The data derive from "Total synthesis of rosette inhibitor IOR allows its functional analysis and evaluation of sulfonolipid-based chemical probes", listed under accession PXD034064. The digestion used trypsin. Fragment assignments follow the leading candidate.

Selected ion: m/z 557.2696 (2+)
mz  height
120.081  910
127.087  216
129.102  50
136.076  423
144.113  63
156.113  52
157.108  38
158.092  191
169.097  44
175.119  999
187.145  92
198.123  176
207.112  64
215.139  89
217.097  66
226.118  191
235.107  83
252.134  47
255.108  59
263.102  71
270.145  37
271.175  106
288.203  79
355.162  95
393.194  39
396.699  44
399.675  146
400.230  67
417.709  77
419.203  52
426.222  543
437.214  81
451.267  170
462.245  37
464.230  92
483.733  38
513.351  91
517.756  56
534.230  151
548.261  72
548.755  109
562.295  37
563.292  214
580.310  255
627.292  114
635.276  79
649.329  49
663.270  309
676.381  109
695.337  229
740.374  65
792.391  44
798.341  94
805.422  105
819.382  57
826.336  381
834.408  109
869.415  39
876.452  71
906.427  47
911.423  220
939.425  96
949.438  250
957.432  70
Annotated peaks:
y1	175.119
y2	288.203
y3	451.267
y4	580.310
y5	695.337
y6++	426.222
y7++	483.733
b2	263.102
b3	419.203
b4	534.230
b5	663.270
b6	826.336
b7	939.425
y1-H2O	157.108
y1-NH3	158.092
y2-NH3	271.175
y4-H2O	562.295
y6-NH3	834.408
y6-NH3++	417.709
y7-NH3	949.438
a2	235.107
a5	635.276
a6	798.341
a7	911.423
precursor-H2O++	548.261
precursor-NH3++	548.755
imm. F	120.081
imm. Y	136.076
First choice: FDRDEYIR (confidence 0.99)
Modifications: none
Molecular formula: C49H72N14O16
Intensity explained: 67%
Backbone bonds with an ion: 7 of 7
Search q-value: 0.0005
Taxon: Salpingoeca rosetta
Measured neutral mass: 1112.525 Da